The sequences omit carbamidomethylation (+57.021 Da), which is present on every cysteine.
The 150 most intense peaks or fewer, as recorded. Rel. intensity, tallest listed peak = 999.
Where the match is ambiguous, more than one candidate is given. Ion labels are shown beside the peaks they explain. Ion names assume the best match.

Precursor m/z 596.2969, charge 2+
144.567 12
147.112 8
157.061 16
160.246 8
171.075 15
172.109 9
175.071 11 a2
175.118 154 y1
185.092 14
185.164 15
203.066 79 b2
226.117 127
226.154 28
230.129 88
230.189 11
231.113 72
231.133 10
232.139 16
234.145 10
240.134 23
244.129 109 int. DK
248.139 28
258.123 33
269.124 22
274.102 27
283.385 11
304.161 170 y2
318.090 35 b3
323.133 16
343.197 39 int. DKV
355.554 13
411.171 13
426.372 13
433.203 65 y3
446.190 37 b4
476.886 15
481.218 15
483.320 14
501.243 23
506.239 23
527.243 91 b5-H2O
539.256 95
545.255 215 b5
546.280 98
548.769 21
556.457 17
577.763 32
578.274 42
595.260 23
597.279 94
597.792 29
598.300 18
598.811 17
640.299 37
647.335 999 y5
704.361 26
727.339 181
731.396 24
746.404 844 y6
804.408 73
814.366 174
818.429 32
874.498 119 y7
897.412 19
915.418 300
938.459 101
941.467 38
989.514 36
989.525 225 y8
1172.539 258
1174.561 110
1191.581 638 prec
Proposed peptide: SDDKVTLEER
ID confidence: confident
Other contenders: -
Mass error: +1.1 ppm; From protein: Complement C3 (C3, P01024); Species: Homo sapiens; Precursor neutral mass: 1190.579 Da; Order taken from the database: S1-D2, T6-L7

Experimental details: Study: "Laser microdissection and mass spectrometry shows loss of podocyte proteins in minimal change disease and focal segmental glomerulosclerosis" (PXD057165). The sample analysed here came from Homo sapiens. The enzyme used for digestion was trypsin. Instrument used: Q Exactive.